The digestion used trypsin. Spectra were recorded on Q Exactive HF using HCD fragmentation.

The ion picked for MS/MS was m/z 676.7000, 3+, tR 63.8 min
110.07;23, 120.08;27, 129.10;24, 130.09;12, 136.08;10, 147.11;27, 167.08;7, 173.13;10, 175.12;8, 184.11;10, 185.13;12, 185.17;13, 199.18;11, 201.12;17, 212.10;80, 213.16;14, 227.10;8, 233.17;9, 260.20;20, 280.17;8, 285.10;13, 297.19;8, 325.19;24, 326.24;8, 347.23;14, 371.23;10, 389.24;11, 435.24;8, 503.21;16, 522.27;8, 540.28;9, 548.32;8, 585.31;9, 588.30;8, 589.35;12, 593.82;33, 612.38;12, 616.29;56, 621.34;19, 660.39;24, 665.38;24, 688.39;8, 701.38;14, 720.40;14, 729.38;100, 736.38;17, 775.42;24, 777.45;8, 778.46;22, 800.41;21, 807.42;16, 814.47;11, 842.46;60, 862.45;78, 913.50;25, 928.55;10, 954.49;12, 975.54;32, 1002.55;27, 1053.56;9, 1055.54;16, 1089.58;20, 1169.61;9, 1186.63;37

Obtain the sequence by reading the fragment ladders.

The precursor appears at m/z 676.7000 with charge 3+; its neutral mass is 2027.078 Da.

Start at 19.018 (water plus a proton) and follow the y series from the C-terminus:
y1 147.11: +128.09 = K
y2 260.20: +113.09 = L/I
y3 389.24: +129.04 = E
y5 589.35: +200.11 = a gap that fits L/I + S, or T + V (order open)
y6 660.39: +71.04 = A
y7 775.42: +115.03 = D
y8 862.45: +87.03 = S
y9 975.54: +113.09 = L/I
y10 1089.58: +114.04 = N
y11 1186.63: +97.05 = P
Subtract the last y ion from the whole peptide (MH+): 841.46 = an open gap

b ions, from the N-terminus, starting at a proton (1.007):
b2 285.10: +284.09 = a gap that fits H + M(+15.99) (order open)
b4 503.21: +218.11 = a gap that fits A + F (order open)
b5 616.29: +113.08 = L/I
b6 729.38: +113.09 = L/I
b7 842.46: +113.08 = L/I
b9 1053.56: +211.10 = a gap that fits N + P (order open)

So far the sequence reads {284.09}{218.11}LLLPNLSDA{200.11}ELK, with masses in place of the unread parts. Read L as L or I.

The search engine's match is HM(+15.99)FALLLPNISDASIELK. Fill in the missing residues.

- HM(+15.99): calculated 284.094, observed 284.09
- FA: calculated 218.106, observed 218.11
- SI: calculated 200.116, observed 200.11
Total: 2027.076 Da calculated, 2027.078 Da from the precursor.

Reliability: 99%
Fragment matches: {"imm(H)": 110.07, "imm(F)": 120.08, "y1-H2O": 129.10, "y1-NH3": 130.09, "y1": 147.11, "internal-IS-CO": 173.13, "internal-PN-CO": 184.11, "internal-AL": 185.13, "internal-IS": 201.12, "internal-PN": 212.10, "y2": 260.20, "b2": 285.10, "internal-LPN": 325.19, "y3-H2O": 371.23, "y3": 389.24, "b4": 503.21, "y11-NH3++": 585.31, "a5": 588.30, "y5": 589.35, "y11++": 593.82, "b5": 616.29, "y6": 660.39, "b6-CH4SO": 665.38, "a6": 701.38, "b6": 729.38, "y7": 775.42, "b7-CH4SO": 778.46, "a7": 814.47, "b7": 842.46, "y8": 862.45, "y9": 975.54, "b9": 1053.56, "y10": 1089.58, "y11-NH3": 1169.61, "y11": 1186.63}